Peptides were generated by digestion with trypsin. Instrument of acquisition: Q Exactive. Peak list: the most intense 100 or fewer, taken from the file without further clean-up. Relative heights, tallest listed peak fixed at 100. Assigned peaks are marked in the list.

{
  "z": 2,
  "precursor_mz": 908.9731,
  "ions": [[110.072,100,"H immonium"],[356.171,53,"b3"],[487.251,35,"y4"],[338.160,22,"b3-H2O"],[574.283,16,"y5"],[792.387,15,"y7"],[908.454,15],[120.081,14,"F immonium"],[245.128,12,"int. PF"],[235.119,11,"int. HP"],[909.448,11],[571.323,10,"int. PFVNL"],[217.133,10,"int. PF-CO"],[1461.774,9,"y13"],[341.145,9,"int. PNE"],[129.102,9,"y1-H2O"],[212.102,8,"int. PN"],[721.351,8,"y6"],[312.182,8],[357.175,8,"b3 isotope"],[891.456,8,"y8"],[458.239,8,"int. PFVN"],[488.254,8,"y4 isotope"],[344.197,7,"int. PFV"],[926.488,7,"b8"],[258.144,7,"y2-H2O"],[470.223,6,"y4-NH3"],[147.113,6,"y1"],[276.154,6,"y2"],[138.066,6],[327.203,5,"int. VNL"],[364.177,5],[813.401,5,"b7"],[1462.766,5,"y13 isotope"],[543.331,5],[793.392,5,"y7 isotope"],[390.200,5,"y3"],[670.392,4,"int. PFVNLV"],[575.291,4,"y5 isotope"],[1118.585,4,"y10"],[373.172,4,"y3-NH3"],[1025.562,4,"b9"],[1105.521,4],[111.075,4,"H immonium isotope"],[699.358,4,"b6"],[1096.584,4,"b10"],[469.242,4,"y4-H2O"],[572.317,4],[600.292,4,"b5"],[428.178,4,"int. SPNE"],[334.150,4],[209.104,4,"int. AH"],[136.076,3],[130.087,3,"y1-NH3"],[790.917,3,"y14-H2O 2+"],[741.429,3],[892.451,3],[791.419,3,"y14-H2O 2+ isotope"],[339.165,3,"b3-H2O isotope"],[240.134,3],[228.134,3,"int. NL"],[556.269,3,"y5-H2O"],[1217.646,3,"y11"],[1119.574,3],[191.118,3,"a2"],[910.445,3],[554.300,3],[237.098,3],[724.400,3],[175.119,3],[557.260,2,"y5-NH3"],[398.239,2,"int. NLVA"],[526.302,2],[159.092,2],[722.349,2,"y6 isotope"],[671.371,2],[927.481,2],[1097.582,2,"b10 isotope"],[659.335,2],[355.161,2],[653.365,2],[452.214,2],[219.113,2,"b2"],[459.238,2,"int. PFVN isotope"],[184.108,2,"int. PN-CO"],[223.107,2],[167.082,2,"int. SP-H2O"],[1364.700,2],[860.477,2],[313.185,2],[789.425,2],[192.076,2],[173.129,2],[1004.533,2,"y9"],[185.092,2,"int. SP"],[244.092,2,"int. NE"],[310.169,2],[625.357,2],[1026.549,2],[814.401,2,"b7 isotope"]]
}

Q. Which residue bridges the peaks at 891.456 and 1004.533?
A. Observed 113.077, residue mass 113.084, matched to leucine or isoleucine (L/I).

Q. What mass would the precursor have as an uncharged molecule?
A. It is 1815.932 Da, since (m/z − 1.00728) × 2 gives that value.

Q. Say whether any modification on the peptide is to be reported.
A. No modifications to list.

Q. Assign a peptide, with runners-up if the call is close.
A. FAHPFVNLVAFSPNEK - secure

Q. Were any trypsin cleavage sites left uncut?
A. None were missed.

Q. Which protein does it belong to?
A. Eukaryotic translation initiation factor 3 subunit B (prt-1, Q7S464), residues 235 to 250.